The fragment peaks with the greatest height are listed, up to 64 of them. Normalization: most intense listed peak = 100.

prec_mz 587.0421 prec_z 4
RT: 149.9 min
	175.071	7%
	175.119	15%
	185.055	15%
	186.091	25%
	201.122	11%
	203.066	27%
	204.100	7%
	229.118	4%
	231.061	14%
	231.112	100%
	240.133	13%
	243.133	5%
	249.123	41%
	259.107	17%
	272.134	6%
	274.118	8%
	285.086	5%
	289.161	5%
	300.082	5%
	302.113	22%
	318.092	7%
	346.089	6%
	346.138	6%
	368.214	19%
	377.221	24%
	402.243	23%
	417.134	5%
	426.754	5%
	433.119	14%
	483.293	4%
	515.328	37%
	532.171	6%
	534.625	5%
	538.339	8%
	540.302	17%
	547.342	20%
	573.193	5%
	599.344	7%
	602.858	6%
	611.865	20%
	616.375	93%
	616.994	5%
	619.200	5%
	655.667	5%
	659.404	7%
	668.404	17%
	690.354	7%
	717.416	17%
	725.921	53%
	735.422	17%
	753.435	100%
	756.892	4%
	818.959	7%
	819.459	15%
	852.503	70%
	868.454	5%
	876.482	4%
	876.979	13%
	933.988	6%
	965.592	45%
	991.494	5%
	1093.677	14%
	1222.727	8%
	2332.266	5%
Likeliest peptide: EFSDDDWDLEKLVHTLINR
Reliability: confident
Chemical formula: C104H157N27O35; Precursor error: +2.5 ppm; Share of listed intensity explained: 77%; Backbone bonds with an ion: 17 of 18; Protein: 1,4-alpha-glucan branching enzyme (MEDL_23370, A0A8S3RKR2)
Assigned peaks:
175.119: y1 +R
289.161: y2 +N
402.243: y3 +I
515.328: y4 +L
616.375: y5 +T
753.435: y6 +H
377.221: y6^2
852.503: y7 +V
426.754: y7^2
965.592: y8 +L
483.293: y8^2
1093.677: y9 +K
547.342: y9^2
1222.727: y10 +E
611.865: y10^2
668.404: y11^2 +L
725.921: y12^2 +D
818.959: y13^2 +W
876.482: y14^2 +D
933.988: y15^2 +D
991.494: y16^2 +D
690.354: y17^3 +S
272.134: y2-NH3
599.344: y5-NH3
735.422: y6-H2O
368.214: y6-H2O^2
538.339: y9-H2O^2
602.858: y10-H2O^2
659.404: y11-H2O^2
259.107: b2-H2O
346.138: b3-H2O
249.123: a2
175.071: internal-SD-CO
185.055: internal-SD-H2O
201.122: internal-DL-CO
203.066: internal-SD
229.118: internal-DL
231.061: internal-DD
243.133: internal-LE
274.118: internal-DW-CO
300.082: internal-SDD-H2O
302.113: internal-DW
318.092: internal-SDD
346.089: internal-DDD
433.119: internal-SDDD

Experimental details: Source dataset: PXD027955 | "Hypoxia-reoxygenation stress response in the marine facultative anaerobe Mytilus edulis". Organism: Mytilus edulis. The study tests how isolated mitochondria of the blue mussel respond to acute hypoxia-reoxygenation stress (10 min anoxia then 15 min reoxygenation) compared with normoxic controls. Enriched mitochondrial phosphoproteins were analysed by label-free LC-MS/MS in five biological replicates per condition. Sample details: material: digestive gland mitochondria; extract: phosphoprotein enrichment; treatment: hypoxia-reoxygenation (10 min anoxia, 15 min reoxygenation). The enzyme used for digestion was trypsin. Analysis was carried out on Q Exactive.